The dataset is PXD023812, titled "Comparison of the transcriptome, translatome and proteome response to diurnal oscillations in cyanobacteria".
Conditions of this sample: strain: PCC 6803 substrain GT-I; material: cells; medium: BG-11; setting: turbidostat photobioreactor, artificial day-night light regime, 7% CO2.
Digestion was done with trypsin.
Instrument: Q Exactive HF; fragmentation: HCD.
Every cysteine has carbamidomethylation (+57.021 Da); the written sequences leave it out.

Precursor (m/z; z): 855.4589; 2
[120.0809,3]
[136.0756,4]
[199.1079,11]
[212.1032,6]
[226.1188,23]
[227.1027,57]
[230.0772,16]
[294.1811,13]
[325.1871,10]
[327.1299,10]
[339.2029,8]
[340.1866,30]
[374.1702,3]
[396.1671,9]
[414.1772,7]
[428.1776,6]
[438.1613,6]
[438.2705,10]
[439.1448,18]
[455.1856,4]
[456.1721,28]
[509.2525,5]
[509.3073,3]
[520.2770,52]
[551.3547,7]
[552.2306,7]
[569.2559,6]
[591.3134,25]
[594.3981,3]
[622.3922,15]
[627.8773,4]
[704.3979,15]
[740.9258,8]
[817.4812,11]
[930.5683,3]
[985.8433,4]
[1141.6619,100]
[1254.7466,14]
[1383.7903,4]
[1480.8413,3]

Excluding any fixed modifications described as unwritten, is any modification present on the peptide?
Yes. Modification entry: deamidation on Q4.

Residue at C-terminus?
That is lysine (K).

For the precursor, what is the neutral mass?
1708.903 Da; that is (m/z − 1.00728) times 2.

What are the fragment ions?
120.0809 F immonium, 199.1079 internal-PQ(+0.98)-28, 212.1032 internal-NP, 227.1027 internal-PQ(+0.98), 230.0772 b2, 294.1811 y2, 325.1871 internal-LPN, 327.1299 b3, 340.1866 internal-PQ(+0.98)L, 374.1702 internal-PEF, 428.1776 a4, 438.1613 b4-18, 438.2705 internal-LPNL, 439.1448 b4-17, 456.1721 b4, 520.2770 y4, 551.3547 internal-PNLLL, 552.2306 b5-17, 569.2559 b5, 591.3134 y5, 622.3922 internal-PNLLLA, 627.8773 y11(2+), 704.3979 y6, 740.9258 y13(2+), 817.4812 y7, 930.5683 y8, 1141.6619 y10, 1254.7466 y11, 1383.7903 y12, 1480.8413 y13

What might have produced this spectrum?
DNPQ(+0.98)LPNLLLAPEFK - 99%

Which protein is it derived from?
6-phosphogluconate dehydrogenase, decarboxylating (gnd, P52208), residues 392 to 406.

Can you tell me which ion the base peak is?
m/z 1141.6619 is identified as y10, representing the last 10 residues (PNLLLAPEFK), charge 1+.

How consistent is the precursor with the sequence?
From the calculated m/z, 855.4591, an error of -0.2 ppm follows.

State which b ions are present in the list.
b2, b3, b4 and b5.